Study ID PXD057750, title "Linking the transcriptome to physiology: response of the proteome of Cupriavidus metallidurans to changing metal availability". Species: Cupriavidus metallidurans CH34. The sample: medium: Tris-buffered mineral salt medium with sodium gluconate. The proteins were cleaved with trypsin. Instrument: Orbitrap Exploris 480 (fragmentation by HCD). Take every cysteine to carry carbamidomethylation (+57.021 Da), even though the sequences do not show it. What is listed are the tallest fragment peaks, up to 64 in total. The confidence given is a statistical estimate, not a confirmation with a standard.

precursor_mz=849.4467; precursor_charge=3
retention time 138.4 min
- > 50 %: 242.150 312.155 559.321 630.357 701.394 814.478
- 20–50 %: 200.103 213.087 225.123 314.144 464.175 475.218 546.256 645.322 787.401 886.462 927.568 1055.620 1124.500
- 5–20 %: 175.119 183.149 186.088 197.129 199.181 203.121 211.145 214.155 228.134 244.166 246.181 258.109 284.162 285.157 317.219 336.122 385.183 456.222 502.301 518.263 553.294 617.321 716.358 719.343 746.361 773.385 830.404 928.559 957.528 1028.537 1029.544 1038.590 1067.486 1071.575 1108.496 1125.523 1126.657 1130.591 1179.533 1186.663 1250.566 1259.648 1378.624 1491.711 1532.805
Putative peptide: LQPDVYAVQGYDAAQLLAAGANAVK [confident]
PTMs: none; Formula: C114H180N30O36; Calculated mass: 2545.3177 Da; Intensity explained: 72%; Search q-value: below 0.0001; Observed mass: 2545.318 Da
Peak identities: [(246.181, "y2"), (317.219, "y3"), (502.301, "y5"), (559.321, "y6"), (630.357, "y7"), (701.394, "y8"), (814.478, "y9"), (927.568, "y10"), (1055.620, "y11"), (1126.657, "y12"), (1532.805, "y16"), (242.150, "b2"), (553.294, "b5"), (716.358, "b6"), (787.401, "b7"), (886.462, "b8"), (1491.711, "b14"), (1038.590, "y11-NH3"), (225.123, "b2-NH3"), (214.155, "a2"), (186.088, "int QG"), (200.103, "int AQ"), (213.087, "int PD"), (228.134, "int VQ"), (258.109, "int DAA"), (285.157, "int VQG"), (312.155, "int PDV"), (314.144, "int AGAN"), (336.122, "int GYD"), (464.175, "int QGYD"), (475.218, "int PDVY"), (546.256, "int PDVYA"), (645.322, "int PDVYAV")]